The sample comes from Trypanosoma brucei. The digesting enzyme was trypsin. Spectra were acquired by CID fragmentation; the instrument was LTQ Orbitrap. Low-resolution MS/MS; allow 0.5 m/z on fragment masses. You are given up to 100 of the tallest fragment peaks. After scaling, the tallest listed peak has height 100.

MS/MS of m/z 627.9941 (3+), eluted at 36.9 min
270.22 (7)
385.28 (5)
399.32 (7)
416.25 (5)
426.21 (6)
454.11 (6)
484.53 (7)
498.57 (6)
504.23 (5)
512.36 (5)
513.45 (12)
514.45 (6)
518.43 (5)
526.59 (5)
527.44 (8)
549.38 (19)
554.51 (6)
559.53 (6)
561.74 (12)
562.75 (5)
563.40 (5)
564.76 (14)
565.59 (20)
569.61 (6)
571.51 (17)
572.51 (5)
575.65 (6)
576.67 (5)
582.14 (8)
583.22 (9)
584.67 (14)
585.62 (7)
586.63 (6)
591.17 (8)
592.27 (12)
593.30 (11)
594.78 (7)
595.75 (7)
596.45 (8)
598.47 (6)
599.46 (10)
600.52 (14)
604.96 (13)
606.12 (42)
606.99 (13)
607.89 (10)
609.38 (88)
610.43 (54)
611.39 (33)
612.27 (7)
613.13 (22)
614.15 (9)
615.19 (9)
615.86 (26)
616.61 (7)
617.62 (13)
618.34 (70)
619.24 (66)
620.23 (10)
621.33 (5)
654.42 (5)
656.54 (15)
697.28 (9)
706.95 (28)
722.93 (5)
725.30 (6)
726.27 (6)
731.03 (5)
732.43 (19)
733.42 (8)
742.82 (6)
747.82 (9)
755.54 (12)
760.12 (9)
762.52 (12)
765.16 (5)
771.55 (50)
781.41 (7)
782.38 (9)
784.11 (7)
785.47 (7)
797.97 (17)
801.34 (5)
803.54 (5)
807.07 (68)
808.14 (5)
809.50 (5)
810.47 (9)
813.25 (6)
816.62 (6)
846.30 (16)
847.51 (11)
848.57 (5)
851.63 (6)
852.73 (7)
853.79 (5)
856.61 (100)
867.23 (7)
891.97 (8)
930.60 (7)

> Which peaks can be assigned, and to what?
{"y10++": 549.38, "y11++": 606.12, "y12++": 656.54, "y13++": 706.95, "y14++": 771.55, "y15++": 807.07, "y16++": 856.61, "b3": 270.22, "b8": 785.47, "y16+++ or b6": 571.51, "b15++ or y14-H2O++": 762.52}

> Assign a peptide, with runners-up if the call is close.
VAVAETTLNAHESAELAR (prob. 99%)

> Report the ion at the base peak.
The signal at m/z 856.61 corresponds to y16++, namely the last 16 residues (VAETTLNAHESAELAR), charge 2+.

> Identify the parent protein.
Clathrin heavy chain (Tb10.70.0830, Q38B01), residues 422 to 439.

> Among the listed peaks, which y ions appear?
y10, y11, y12, y13, y14, y15 and y16.